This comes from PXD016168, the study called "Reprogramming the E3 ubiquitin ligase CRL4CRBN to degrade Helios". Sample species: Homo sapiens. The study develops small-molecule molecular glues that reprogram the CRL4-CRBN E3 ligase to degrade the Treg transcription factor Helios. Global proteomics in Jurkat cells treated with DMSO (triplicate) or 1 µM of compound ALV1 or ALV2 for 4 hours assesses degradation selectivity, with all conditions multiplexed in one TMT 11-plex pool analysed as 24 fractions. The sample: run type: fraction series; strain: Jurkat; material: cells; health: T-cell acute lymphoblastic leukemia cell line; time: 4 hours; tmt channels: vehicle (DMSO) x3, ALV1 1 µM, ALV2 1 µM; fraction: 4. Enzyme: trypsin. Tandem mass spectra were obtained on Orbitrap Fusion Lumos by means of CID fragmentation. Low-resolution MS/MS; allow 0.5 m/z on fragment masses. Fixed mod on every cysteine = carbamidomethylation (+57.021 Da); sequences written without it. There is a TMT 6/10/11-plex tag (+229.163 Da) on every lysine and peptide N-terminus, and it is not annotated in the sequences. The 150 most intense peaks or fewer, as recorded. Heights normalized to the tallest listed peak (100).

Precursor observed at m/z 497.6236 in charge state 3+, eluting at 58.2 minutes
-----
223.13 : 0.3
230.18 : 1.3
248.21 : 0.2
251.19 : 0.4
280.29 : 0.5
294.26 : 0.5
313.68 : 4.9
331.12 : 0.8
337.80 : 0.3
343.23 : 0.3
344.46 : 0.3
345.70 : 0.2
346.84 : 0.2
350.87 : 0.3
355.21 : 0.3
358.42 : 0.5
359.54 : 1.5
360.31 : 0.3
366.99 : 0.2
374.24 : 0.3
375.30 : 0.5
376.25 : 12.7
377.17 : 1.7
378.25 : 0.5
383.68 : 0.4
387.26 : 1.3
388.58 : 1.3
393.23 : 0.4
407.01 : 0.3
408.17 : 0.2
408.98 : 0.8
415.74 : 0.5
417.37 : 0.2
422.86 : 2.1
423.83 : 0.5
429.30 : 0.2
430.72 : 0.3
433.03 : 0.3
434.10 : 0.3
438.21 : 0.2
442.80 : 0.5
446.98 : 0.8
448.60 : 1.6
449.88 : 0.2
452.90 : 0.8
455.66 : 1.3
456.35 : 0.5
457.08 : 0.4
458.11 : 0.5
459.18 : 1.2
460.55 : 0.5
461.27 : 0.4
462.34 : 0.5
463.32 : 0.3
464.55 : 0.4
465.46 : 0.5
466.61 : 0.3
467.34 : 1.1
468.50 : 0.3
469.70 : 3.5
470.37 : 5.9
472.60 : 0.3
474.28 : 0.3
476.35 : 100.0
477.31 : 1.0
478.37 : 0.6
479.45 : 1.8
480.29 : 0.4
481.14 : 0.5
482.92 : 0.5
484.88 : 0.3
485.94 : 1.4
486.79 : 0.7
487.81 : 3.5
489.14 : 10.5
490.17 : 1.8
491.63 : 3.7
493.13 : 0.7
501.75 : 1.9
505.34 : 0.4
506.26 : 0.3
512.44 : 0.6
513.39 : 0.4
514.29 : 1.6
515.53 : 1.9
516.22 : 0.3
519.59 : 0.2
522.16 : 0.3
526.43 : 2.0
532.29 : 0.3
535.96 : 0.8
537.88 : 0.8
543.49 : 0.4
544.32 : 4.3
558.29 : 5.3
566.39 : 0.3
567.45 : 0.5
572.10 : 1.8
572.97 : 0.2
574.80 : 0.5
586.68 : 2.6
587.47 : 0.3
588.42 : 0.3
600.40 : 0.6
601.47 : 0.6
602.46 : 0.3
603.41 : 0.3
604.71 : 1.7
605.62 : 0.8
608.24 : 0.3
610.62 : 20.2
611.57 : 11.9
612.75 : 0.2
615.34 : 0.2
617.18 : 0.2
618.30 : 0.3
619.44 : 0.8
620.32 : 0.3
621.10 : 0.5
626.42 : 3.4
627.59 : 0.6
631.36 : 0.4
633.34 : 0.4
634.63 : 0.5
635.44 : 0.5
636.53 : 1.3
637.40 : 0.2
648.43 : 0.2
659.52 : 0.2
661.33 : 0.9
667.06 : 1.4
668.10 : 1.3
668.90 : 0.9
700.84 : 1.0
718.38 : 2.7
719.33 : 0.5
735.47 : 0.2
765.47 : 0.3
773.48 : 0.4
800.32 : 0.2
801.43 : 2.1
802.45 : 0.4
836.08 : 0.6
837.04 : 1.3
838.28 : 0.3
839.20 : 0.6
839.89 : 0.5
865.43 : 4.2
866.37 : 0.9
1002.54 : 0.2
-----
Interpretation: IGNFGM[+15.9949]HLK
Certainty: 0.99
Also possible: none found
Mods: oxidation on M6
Elemental formula: C62[13C]8H113N15[15N]2O16S
Calculated mass: 1489.8481 Da
Mass error: +0.6 ppm
Matched intensity: 18%
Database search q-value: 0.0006
Protein: TNF receptor-associated factor 6 (TRAF6, Q9Y4K3)
Position in protein: 357-365
Protein's organism: Homo sapiens
Observed mass: 1489.849 Da
Fragment matches: 313.68 -> y3++ | 376.25 -> y1 | 377.17 -> y1 iso1 | 489.14 -> y6++ or y2 | 491.63 -> precursor-H2O+++ | 558.29 -> b8++ | 626.42 -> y3 | 627.59 -> y3 iso1 | 718.38 -> b5 | 719.33 -> b5 iso1 | 865.43 -> b6 | 866.37 -> b6 iso1